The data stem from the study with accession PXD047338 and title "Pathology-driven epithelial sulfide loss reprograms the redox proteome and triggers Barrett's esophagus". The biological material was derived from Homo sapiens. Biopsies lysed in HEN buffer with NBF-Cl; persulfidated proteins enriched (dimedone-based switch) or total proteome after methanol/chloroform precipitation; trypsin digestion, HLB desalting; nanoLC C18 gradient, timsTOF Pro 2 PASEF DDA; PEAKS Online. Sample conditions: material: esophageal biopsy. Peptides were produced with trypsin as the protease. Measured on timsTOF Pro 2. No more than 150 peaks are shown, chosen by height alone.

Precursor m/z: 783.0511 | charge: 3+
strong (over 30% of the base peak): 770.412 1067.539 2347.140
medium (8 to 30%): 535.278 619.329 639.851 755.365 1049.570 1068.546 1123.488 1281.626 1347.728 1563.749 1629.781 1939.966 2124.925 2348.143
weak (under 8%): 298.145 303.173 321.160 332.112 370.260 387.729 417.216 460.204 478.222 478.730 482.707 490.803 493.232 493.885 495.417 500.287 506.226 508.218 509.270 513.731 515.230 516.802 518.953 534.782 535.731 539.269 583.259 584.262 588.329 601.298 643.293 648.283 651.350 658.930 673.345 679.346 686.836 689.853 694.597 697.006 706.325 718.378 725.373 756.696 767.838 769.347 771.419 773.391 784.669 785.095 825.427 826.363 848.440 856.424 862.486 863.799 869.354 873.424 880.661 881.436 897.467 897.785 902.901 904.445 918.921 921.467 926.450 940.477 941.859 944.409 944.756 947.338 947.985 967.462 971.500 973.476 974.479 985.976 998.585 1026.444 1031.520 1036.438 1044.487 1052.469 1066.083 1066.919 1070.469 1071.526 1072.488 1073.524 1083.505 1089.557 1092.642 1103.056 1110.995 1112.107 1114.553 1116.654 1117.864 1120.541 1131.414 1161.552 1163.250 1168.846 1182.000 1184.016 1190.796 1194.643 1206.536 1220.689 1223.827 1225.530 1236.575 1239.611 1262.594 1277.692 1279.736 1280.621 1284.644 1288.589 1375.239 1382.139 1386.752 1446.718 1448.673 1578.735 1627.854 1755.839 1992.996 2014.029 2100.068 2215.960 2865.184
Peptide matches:
1) GFEATLVQEAPIPAEPGALQER with an aluminium ion in place of three protons (+23.958 Da) (unlocalised), probability 40%
2) none of these, probability 60%
Ions assigned:
mz,ion
1067.539,y10+
770.412,y7+
2347.140,precursor+
2348.143,precursor+ isotope
1068.546,y10+ isotope
1629.781,y15+
1070.469,b10+
1262.594,b12-H2O+
2014.029,y19+
771.419,y7+ isotope
881.436,y8-H2O+
856.424,y16-NH3++
921.467,y17++
601.298,b6-H2O+
506.226,b5+
718.378,b7+
1052.469,b10-H2O+
1280.621,b12+
1448.673,b14+
1277.692,y12+